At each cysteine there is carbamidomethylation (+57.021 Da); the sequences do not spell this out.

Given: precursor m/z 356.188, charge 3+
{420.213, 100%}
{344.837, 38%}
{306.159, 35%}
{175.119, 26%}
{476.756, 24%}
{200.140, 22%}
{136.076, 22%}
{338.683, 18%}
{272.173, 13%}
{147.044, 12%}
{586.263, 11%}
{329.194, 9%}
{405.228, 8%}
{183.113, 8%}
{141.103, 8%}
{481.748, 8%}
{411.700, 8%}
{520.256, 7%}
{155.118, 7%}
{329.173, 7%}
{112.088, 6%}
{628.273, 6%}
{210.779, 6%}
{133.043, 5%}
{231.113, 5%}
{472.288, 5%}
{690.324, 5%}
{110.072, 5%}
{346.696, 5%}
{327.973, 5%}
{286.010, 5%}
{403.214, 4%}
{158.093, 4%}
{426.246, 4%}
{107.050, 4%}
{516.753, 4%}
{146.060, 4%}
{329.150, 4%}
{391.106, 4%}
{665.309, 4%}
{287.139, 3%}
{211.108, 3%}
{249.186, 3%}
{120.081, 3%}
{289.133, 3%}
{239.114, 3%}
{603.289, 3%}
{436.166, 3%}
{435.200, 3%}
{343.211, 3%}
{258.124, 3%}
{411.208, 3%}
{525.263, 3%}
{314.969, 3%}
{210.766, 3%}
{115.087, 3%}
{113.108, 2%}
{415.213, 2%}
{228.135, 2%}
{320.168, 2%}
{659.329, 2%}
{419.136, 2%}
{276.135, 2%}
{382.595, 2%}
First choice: NLYRDVMR - weak, 50% / NIYRDVMR - weak, 50%
The sequence fits with Ile and with Leu.
Annotation, taking the likeliest candidate: 112.09 -> imm R-17, 136.08 -> imm Y, 158.09 -> y1-17, 175.12 -> y1, 200.14 -> a2, 211.11 -> b2-17, 228.14 -> b2, 289.13 -> y2-17, 306.16 -> y2, 338.68 -> y5(2+), 405.23 -> y3, 411.21 -> y6-18(2+), 411.70 -> y6-17(2+), 420.21 -> y6(2+), 435.20 -> YRD internal, 476.76 -> y7(2+), 520.26 -> y4, 659.33 -> y5-17

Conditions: Organism(s): Homo sapiens. Sample details: strain: U2OS; material: cells; method: Q Exactive HF. The peptides result from digestion with trypsin. Tandem mass spectra were obtained by HCD.